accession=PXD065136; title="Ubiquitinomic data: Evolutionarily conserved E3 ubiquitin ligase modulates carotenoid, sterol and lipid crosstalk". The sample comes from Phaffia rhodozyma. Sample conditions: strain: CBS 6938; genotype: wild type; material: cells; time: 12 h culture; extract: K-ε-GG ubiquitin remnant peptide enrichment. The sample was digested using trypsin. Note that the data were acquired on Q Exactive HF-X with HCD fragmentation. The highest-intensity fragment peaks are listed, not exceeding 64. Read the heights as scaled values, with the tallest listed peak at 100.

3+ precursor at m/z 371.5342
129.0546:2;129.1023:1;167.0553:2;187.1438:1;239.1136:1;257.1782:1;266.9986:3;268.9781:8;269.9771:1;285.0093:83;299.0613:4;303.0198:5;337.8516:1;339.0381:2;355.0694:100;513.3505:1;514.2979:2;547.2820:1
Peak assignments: 513.3505 is y4 | 257.1782 is y4++ | 337.8516 is y8+++ | 239.1136 is b2 +TH
Proposed sequence: THMETPIKR (confidence 90%)
Mods: none
Calculated monoisotopic mass: 1111.5808 Da
Precursor mass error: -0.0 ppm
Intensity explained: 2%
Bonds covered: 3 of 8
Organism: Phaffia rhodozyma
Observed mass: 1111.581 Da
Residues whose order the peaks leave open: M3-T5, P6-R9